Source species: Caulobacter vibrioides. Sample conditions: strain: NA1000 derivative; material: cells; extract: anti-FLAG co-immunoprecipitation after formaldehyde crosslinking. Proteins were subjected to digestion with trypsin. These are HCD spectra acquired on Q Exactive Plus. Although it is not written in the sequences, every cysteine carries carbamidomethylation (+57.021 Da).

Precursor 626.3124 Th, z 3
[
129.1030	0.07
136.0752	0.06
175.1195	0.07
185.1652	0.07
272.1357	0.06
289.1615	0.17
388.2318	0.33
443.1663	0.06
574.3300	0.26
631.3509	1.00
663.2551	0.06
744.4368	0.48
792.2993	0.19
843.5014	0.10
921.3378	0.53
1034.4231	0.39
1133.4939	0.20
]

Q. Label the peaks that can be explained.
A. 175.1195: y1; 289.1615: y3; 388.2318: y4; 574.3300: y6; 631.3509: y7; 744.4368: y8; 843.5014: y9; 663.2551: b6; 792.2993: b7; 921.3378: b8; 1034.4231: b9; 1133.4939: b10; 272.1357: y3-NH3; 136.0752: immonium Y

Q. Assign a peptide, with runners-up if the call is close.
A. YPCGQGEEIVIGSVVGGR
Chance of being right: 0.95

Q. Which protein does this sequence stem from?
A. L-lysine 6-oxidase (CCNA_00591, A0A0H3C436), residues 95 to 112.